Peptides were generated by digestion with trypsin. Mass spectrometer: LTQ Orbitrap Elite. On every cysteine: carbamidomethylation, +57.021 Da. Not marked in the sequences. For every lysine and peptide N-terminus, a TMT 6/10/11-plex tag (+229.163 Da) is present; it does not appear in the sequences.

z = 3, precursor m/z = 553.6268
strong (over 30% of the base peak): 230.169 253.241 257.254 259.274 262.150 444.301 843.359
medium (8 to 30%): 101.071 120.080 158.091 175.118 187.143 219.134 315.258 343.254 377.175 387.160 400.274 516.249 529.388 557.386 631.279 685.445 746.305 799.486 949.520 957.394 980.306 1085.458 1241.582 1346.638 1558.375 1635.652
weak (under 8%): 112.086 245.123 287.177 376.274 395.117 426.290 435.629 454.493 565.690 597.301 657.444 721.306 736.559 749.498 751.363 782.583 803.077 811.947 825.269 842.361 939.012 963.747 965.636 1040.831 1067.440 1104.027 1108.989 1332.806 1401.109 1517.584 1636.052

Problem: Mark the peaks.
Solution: 101.071 is imm. Q, 112.086 is imm. R-17, 158.091 is y_1-17, 175.118 is y_1, 230.169 is intact tag, 245.123 is y_2-17, 262.150 is y_2, 315.258 is a_1, 343.254 is b_1, 377.175 is y_3, 387.160 is DDR internal, 426.290 is b_2-18, 444.301 is b_2, 516.249 is y_4-17, 529.388 is a_3, 557.386 is b_3, 631.279 is y_5-17, 657.444 is a_4, 685.445 is b_4, 746.305 is y_6-17, 799.486 is b_5, 843.359 is y_7-17, 957.394 is y_8-17, 1085.458 is y_9-17

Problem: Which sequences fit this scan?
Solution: LTIQNPDDRDSR
Probability: 0.99

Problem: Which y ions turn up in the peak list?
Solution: y1, y2 and y3.